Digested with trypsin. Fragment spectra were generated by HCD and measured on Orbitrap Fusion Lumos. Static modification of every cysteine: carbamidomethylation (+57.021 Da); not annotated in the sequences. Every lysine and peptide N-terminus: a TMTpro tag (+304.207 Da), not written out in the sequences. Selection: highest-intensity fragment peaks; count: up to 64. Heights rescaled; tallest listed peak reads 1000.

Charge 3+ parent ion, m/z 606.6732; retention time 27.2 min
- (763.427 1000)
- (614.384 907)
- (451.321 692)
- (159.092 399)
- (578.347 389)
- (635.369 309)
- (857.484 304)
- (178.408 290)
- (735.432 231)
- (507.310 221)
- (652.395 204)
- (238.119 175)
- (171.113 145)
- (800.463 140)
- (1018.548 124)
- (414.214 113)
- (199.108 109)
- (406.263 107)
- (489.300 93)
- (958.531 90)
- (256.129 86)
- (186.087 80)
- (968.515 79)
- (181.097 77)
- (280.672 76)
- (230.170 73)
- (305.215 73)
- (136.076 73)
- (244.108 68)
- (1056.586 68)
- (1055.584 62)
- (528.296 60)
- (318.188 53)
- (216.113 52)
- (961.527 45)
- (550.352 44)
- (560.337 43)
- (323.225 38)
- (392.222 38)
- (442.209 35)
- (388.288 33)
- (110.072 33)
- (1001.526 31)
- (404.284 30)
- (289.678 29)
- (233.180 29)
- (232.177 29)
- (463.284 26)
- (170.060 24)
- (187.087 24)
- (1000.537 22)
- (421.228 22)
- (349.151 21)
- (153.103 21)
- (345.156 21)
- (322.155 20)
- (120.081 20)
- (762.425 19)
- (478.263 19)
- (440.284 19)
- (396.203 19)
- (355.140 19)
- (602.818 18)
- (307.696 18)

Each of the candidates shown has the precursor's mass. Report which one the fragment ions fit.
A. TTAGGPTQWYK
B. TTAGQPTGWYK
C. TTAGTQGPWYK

Answer: B
b and y ions matched in the spectrum: 9 for A, 15 for B and 9 for C.

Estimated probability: 0.99
Labelled peaks:
451.32 y(1)
614.38 y(2)
307.70 y(2)(2+)
800.46 y(3)
857.48 y(4)
958.53 y(5)
1055.58 y(6)
528.30 y(6)(2+)
406.26 b(1)
507.31 b(2)
578.35 b(3)
635.37 b(4)
763.43 b(5)
961.53 b(7)
1018.55 b(8)
392.22 y(3)-NH3(2+)
489.30 b(2)-H2O
560.34 b(3)-H2O
1000.54 b(8)-H2O
1001.53 b(8)-NH3
550.35 a(3)
735.43 a(5)
171.11 int(PT-CO)
181.10 int(PT-H2O)
186.09 int(GQ)
199.11 int(PT)
216.11 int(GW-CO)
238.12 int(PTG-H2O)
244.11 int(GW)
256.13 int(PTG)
345.16 int(TGW)
442.21 int(PTGW)
136.08 imm(Y)
159.09 imm(W)
305.22 intact tag
1056.59 y(6) iso1